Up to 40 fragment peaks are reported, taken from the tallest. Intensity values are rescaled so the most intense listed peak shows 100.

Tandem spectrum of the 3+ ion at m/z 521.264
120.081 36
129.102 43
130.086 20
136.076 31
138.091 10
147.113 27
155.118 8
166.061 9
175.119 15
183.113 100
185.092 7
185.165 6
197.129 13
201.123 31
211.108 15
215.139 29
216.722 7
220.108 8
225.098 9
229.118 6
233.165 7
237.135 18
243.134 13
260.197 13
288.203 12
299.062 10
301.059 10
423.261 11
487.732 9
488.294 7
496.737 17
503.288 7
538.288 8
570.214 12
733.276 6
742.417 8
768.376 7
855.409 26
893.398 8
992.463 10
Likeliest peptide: EVEIVHSTEDYLK [secure]
Modifications: none
Chemical formula: C69H108N16O25
Theoretical neutral mass: 1560.7672 Da
Bonds covered: 8 of 12
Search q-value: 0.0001
Source protein: Phosphoglucomutase (AA0117_g12174, A0A177DAP4)
Protein positions: 176-188
Specificity: one end was not made by the enzyme
Ions assigned: 129.102 is y1-18; 130.086 is y1-17; 136.076 is immonium Y; 147.113 is y1; 201.123 is a2; 211.108 is b2-18; 229.118 is b2; 260.197 is y2; 423.261 is y3; 487.732 is y8-18(2+); 496.737 is y8(2+); 538.288 is y4; 768.376 is y6; 855.409 is y7; 992.463 is y8

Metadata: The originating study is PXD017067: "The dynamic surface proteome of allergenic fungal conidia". The sample: organism: Alternaria alternata; material: resting conidia. For digestion, trypsin was used. Recorded on Q Exactive.